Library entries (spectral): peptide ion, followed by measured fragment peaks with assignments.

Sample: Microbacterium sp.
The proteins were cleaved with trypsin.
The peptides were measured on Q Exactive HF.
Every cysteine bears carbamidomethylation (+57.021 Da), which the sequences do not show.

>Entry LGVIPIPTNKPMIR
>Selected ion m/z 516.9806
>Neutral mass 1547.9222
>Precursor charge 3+
m/z,intensidade,atribuição
129.102,11,internal-GV-28
140.773,2,
143.118,8,a2
157.097,3,internal-GV
171.112,41,b2
175.119,11,y1
181.097,2,internal-PT-18
183.149,94,internal-IP-28
185.165,16,internal-VI-28
199.107,7,internal-PT
211.144,44,internal-IP
213.160,2,internal-VI
225.159,20,
242.185,6,a3
243.144,3,internal-NK
270.181,66,b3
274.118,2,
295.139,2,internal-PTN-18
313.151,3,internal-PTN
339.239,2,
355.268,8,
367.232,2,internal-GVIP
441.247,8,internal-PTNK
478.768,6,y8^2
644.390,3,y5
698.386,3,
758.435,16,y6
782.423,2,
859.484,13,y7
939.510,2,y8-17
956.533,100,y8
1069.612,6,y9
1166.670,15,y10
Certainty: secure, 99%

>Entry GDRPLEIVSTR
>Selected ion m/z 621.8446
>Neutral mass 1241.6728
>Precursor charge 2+
m/z,intensidade,atribuição
86.097,43,immonium L/I
110.072,45,
112.087,14,immonium R-17
115.087,12,
136.075,25,
157.097,8,
158.092,11,y1-17
165.597,8,
175.119,73,y1
185.092,12,
302.483,8,
329.157,51,b3
340.186,9,internal-PLE
539.329,8,
540.332,12,
668.341,11,b6
704.396,11,y6
747.363,10,
781.433,8,b7
880.496,9,b8
914.532,100,y8
1092.883,10,
Certainty: secure, 99%

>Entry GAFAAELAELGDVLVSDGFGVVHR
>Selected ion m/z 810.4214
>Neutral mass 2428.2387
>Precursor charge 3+
m/z,intensidade,atribuição
173.092,7,internal-AE-28
175.119,30,y1
185.129,14,internal-LA
185.165,6,internal-VL-28
191.118,16,internal-AF-28
200.103,12,
201.087,34,internal-AE
213.160,8,internal-VL
215.139,10,internal-EL-28
219.113,26,internal-AF
231.113,20,
243.136,9,internal-EL
245.128,9,
271.140,18,
272.124,31,internal-AAE
276.134,76,b3
286.139,15,internal-LGD
290.150,10,internal-AFA
296.159,7,internal-AEL-18
300.157,5,internal-ELG
302.150,18,
312.179,22,y2
314.171,37,internal-AEL
319.178,18,a4
347.172,32,b4
357.213,13,
371.193,6,internal-AELG
373.187,13,
385.208,28,internal-AAEL
390.213,14,a5
411.247,23,y3
415.234,5,
418.209,17,b5
425.203,7,
431.192,7,
443.216,7,internal-ELAE
458.206,7,
484.277,7,
486.206,4,
496.242,11,
498.294,6,
502.228,6,
514.252,12,
519.258,6,a6
547.250,11,b6
567.343,18,
585.290,19,
615.317,7,
627.332,6,
642.324,3,b7-18
660.336,6,b7
698.374,12,
714.392,3,
771.427,64,y7
886.453,23,y8
973.485,100,
1072.554,68,y10
1185.640,55,y11
1284.716,17,y12
1399.727,10,y13
1456.756,32,
1457.754,41,
1569.828,10,y15
1570.842,11,y15+i
Certainty: secure, 99%